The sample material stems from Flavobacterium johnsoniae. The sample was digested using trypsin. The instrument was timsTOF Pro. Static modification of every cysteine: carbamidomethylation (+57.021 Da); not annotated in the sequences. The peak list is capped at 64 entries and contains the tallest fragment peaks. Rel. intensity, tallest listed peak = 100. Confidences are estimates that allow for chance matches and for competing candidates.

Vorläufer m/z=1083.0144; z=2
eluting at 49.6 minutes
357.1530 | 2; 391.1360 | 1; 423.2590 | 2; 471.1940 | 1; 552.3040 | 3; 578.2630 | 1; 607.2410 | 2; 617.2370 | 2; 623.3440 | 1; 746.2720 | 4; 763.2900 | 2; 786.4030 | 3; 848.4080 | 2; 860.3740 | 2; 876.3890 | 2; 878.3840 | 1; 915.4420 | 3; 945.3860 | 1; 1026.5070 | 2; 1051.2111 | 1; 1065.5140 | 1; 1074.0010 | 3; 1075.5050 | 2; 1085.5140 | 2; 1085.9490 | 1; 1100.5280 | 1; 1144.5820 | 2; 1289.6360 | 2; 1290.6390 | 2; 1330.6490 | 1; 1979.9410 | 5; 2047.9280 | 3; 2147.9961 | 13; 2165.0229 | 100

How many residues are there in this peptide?
18 residues.

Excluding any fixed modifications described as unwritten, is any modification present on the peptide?
Nope.

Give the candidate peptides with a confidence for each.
{"NANGNYEIFNLEYAEYIK": "99%"}

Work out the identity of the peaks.
precursor	2165.0229
y16	1979.9410
b7-NH3	746.2720
y6	786.4030
y7	915.4420
y4	552.3040
precursor-H2O++	1074.0010
y3	423.2590
b6-NH3	617.2370
b8	876.3890
y10 isotope	1290.6390
b4	357.1530
b7	763.2900
y10	1289.6360
y5	623.3440
b5	471.1940

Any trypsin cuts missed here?
Count: 0.